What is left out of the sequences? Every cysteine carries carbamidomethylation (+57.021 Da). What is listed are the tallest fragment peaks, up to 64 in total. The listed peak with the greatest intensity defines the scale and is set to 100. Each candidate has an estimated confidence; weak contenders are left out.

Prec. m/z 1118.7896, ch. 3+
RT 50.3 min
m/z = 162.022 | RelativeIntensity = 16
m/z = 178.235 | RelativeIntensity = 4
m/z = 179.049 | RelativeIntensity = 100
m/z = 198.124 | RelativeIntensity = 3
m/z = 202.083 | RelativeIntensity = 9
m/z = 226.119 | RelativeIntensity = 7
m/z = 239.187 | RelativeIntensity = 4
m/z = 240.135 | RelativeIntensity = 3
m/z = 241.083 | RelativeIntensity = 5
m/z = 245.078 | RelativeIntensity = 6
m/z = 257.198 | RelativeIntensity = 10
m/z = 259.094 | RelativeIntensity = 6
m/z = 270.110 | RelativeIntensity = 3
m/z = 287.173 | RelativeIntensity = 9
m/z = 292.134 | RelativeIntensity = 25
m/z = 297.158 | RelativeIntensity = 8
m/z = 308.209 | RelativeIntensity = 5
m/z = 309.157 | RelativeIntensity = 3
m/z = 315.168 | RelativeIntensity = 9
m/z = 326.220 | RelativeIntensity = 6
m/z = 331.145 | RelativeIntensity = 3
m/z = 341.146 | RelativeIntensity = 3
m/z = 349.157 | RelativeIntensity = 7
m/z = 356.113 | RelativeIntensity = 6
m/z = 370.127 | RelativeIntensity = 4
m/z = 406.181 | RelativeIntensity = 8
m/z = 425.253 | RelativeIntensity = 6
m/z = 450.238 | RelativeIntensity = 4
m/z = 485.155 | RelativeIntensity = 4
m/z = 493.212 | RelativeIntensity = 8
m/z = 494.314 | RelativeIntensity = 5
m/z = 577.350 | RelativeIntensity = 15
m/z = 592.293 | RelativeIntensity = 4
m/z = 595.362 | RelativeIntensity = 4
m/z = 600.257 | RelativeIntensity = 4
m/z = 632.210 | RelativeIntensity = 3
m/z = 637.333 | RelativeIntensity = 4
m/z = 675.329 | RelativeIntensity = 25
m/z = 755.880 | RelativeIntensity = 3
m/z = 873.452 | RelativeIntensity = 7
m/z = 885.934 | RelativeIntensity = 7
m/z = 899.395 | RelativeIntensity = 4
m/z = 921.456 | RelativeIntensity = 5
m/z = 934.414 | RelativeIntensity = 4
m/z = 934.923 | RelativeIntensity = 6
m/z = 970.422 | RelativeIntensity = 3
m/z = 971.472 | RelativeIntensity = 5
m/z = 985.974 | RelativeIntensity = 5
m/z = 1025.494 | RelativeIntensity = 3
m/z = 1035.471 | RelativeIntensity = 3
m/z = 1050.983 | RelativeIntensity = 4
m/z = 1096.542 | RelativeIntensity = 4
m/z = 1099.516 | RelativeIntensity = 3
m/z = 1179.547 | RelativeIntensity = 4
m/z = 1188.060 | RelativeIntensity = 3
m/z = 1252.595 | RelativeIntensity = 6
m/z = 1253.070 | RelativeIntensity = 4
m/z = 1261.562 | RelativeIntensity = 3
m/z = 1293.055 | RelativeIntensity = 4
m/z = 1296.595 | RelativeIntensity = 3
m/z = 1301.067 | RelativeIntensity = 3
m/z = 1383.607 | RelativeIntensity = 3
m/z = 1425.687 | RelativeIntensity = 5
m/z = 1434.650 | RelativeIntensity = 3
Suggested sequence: KKS[Phospho]PAT[Phospho]PQAKPDGAAGMAAEEEEDEYSGGLC (very likely)
Molecular formula: C132H210N36O58P2S2
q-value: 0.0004
Protein match: Gamma-soluble NSF attachment protein (Napg, Q9CWZ7)
Protein's organism: Mus musculus
Precursor neutral mass: 3353.347 Da
Order taken from the database: S3-A5, T6-A18, A19-Y26
Matched peaks: y1 (179.049); y2 (292.134); b6-H3PO4 (675.329); b2 (257.198); int. SGG (202.083); int. SGGL (315.168); int. PQA (297.158); y5 (493.212); y4 (406.181); int. PQ (226.119); y3 (349.157); int. EE (259.094); int. PQAK (425.253); b3-H3PO4 (326.220); int. ED (245.078); b18^2 isotope (934.923); b9-H3PO4 (971.472); b5-H3PO4 (494.314); int. EE-H2O (241.083); b10-H2O (1179.547); b5 (592.293); int. PQAKPD (637.333); b18^2 (934.414); b2-H2O (239.187); int. PDG (270.110); int. PDGA (341.146); int. PQ-CO (198.124); b15-H3PO4^2 (755.880); b25-H3PO4^2 (1301.067); y3-H2O (331.145)

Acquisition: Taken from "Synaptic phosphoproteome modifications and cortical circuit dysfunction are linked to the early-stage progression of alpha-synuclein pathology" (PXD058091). Derived from Mus musculus. Conditions of this sample: strain: C57; material: sensorimotor cortex homogenate; treatment: alpha-synuclein preformed fibrils; time: 3 months post-injection; extract: phosphopeptide enrichment (PolyMAC). Peptides were generated by digestion with trypsin. Instrument: Orbitrap Fusion Lumos, HCD.